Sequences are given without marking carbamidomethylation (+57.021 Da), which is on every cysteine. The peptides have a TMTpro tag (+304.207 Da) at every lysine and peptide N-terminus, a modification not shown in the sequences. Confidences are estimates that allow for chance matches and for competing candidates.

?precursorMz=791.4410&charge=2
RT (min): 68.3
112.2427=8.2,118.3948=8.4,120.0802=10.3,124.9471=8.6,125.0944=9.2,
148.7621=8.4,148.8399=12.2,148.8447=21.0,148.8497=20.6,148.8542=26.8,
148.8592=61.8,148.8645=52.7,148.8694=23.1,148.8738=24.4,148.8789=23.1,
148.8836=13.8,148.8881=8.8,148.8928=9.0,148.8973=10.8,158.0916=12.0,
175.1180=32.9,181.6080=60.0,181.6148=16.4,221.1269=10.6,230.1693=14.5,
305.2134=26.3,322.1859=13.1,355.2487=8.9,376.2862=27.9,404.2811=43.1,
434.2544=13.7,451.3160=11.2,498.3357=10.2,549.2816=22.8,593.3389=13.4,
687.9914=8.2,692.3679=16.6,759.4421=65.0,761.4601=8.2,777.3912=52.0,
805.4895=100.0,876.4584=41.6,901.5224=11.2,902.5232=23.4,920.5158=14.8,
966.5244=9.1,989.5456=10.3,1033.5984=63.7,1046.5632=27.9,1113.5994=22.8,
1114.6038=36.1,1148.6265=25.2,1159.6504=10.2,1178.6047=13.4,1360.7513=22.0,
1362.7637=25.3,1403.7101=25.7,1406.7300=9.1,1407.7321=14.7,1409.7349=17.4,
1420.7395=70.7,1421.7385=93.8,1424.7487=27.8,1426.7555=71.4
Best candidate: EDLDVLGLTFR 0.50 or EDIDVIGLTFR 0.50
Leucine and isoleucine cannot be told apart here.
Measured neutral mass: 1580.867 Da
Matched peaks (best match):
120.0802	imm(F)
158.0916	y1-NH3+
175.1180	y1+
305.2134	intact tag
322.1859	y2+
434.2544	b1+
549.2816	b2+
593.3389	y5+
777.3912	b4+
805.4895	y7+
876.4584	b5+
920.5158	y8+
989.5456	b6+
1033.5984	y9+
1046.5632	b7+
1148.6265	y10+
1159.6504	b8+

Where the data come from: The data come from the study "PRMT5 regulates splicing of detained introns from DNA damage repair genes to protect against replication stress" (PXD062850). Origin (species): Homo sapiens. Sample conditions: material: Merkel cell carcinoma cells. The peptides come from proteins digested with trypsin. Instrument: Orbitrap Eclipse (fragmentation by HCD).